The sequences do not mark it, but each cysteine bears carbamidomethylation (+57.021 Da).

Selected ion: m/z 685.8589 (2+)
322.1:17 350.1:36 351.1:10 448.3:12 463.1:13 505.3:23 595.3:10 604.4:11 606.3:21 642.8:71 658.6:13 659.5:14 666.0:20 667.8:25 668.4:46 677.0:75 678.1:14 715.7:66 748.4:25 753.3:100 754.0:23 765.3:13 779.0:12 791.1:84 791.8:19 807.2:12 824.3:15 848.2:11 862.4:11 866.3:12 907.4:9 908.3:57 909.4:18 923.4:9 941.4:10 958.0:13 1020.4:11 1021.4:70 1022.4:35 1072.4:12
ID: YWLCAATGPSIK[+4.0251]
How sure: firm, 99%
Explained intensity: 43%; Source protein: Small ribosomal subunit protein RACK1 (RACK1, P63244); Protein positions: 246-257; Order not fixed by the main ion series: S10-K12
Assigned peaks: 322.1 [a2], 350.1 [b2], 448.3 [y4], 463.1 [b3], 505.3 [y5], 595.3 [a4 or y11-H2O++], 604.4 [y11++], 606.3 [y6], 677.0 [p-H2O++], 748.4 [y8], 765.3 [b6], 866.3 [b7], 908.3 [y9], 909.4 [y9 isotope], 923.4 [b8], 1020.4 [b9], 1021.4 [y10], 1022.4 [y10 isotope]

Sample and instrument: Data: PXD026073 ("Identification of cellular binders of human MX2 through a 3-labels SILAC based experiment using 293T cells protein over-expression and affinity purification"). Organism(s): Homo sapiens. Sample conditions: strain: 293T; material: cell lysate; extract: streptavidin affinity purification. Digestion was done with trypsin. Recorded on LTQ Orbitrap Velos. Low-resolution MS/MS; allow 0.5 m/z on fragment masses.